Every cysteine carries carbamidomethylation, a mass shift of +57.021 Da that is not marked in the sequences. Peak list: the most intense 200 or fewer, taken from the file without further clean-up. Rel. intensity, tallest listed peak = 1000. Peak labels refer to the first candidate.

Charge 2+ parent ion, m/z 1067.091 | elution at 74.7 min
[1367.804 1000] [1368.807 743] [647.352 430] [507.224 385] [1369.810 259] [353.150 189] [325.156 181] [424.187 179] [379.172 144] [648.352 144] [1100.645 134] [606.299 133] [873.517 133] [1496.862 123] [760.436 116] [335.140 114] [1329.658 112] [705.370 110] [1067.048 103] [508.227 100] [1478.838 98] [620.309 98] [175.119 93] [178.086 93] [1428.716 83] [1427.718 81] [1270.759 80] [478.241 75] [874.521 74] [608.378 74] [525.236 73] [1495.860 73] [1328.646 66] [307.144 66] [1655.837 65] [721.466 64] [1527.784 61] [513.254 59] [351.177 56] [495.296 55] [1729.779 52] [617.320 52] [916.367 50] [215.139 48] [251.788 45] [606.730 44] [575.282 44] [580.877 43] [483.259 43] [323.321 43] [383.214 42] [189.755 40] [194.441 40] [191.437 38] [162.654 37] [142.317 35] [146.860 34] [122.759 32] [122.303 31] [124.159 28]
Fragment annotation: 175.12 [y1] | 178.09 [a1] | 215.14 [internal TL] | 325.16 [a2] | 335.14 [b2-H2O] | 353.15 [b2] | 424.19 [b3] | 495.30 [internal PGINI] | 507.22 [b4-H2O] | 508.23 [b4-H2O M+1] | 525.24 [b4] | 608.38 [internal PGINII] | 620.31 [b5-H2O] | 647.35 [y5] | 648.35 [y5 M+1] | 760.44 [y6] | 873.52 [y7] | 874.52 [y7 M+1] | 1100.65 [y9] | 1270.76 [y11] | 1367.80 [y12] | 1368.81 [y12 M+1] | 1369.81 [y12 M+2] | 1478.84 [y13-NH3] | 1495.86 [y13] | 1496.86 [y13 M+1]
Putative peptide: (+42.01)-YFATLQPGINIIIPFIDR, probability 90%
Elemental formula: C103H157N23O26
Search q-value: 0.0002

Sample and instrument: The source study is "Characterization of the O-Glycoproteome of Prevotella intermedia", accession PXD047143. The biological source of the sample is Prevotella intermedia ATCC 25611 = DSM 20706. The sample: strain: ATCC 25611. Enzyme used for proteolysis: trypsin. Acquisition was done on Orbitrap Fusion Lumos.